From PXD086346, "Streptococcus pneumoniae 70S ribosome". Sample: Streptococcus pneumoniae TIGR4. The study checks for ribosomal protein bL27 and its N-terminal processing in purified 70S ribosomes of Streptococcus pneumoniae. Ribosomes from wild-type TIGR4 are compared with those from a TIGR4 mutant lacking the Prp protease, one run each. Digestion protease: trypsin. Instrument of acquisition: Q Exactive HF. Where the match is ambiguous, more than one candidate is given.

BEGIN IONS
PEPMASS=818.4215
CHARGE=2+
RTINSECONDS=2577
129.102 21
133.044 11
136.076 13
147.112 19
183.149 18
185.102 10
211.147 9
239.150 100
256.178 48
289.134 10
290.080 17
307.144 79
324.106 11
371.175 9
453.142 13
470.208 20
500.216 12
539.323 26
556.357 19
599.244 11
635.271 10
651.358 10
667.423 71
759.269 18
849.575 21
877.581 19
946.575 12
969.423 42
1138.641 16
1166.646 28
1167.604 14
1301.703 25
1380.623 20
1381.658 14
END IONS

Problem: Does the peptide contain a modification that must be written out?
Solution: Yes, the peptide has carbamidomethylation on C9 and carbamidomethylation on C12.

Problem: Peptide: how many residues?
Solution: Number of residues: 13.

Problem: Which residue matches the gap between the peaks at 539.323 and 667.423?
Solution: The spacing of 128.100 matches lysine (K), whose residue mass is 128.095.

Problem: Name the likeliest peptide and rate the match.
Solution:
#1 VRPSVKPIC[Carbamidomethyl]EYC[Carbamidomethyl]K (prob. 99%)

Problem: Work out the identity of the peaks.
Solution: y1+ +K (147.112); y2+ +C[Carbamidomethyl] (307.144); y3+ +Y (470.208); y4+ +E (599.244); y5+ +C[Carbamidomethyl] (759.269); y7+ +PI (969.423); b2+ +VR (256.178); b5+ +PSV (539.323); b6+ +K (667.423); b10+ (1166.646); y1-H2O+ (129.102); y2-H2O+ (289.134); b2-NH3+ (239.150); a10+ (1138.641); internal C[Carbamidomethyl]E (290.080); internal PIC[Carbamidomethyl] (371.175); internal C[Carbamidomethyl]EY (453.142); internal PIC[Carbamidomethyl]E (500.216); immonium C(cam) (133.044); immonium Y (136.076)

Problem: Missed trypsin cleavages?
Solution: Zero missed sites.

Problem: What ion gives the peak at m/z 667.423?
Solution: m/z 667.423 is identified as b6+, representing the first 6 residues (VRPSVK), charge 1+.

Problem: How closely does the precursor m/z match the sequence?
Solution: The mass error is +0.7 ppm, as the calculated m/z is 818.4209.